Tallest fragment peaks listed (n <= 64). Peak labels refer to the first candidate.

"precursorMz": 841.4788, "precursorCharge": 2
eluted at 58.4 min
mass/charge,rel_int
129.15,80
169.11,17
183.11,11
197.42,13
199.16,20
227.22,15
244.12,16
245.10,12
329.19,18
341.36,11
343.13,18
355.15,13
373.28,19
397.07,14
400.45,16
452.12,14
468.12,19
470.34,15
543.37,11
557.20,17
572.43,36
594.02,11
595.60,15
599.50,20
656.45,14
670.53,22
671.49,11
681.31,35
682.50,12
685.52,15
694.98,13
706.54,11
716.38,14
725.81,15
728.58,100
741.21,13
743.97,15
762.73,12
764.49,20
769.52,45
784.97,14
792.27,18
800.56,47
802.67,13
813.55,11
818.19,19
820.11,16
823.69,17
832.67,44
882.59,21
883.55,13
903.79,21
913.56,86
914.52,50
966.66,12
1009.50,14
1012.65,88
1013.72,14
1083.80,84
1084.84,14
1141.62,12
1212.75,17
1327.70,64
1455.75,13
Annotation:
329.19 y3 +GPR
400.45 y4 +A
572.43 y6 +AT
685.52 y7 +I
800.56 y8 +D
913.56 y9 +I
1012.65 y10 +V
1083.80 y11 +A
1212.75 y12 +E
1327.70 y13 +D
1455.75 y14 +K
728.58 y14^2+
784.97 y15^2+ +L
227.22 b2 +IL
470.34 b4 +KD
599.50 b5 +E
670.53 b6 +A
769.52 b7 +V
882.59 b8 +I
199.16 a2
832.67 precursor-H2O^2+
671.49 b6 iso1
883.55 b8 iso1
914.52 y9 iso1
1013.72 y10 iso1
1084.84 y11 iso1
Candidate peptides: {"ILKDEAVIDIATAGPR": "confident, 99%"}
Modified residues: none
Elemental formula: C74H128N20O24
Mass error: +1.2 ppm
Cleavages seen: 12 of 15
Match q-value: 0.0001
Protein: Ribonuclease D (rnd, A0A2N9AQ72)

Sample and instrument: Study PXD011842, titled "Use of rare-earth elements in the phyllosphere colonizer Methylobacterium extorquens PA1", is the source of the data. The sample under study is from Methylorubrum extorquens PA1. The proteins had been digested by trypsin. Instrument: Orbitrap Fusion; fragmentation: HCD. Fragments were measured at unit resolution, so match them within 0.5 m/z.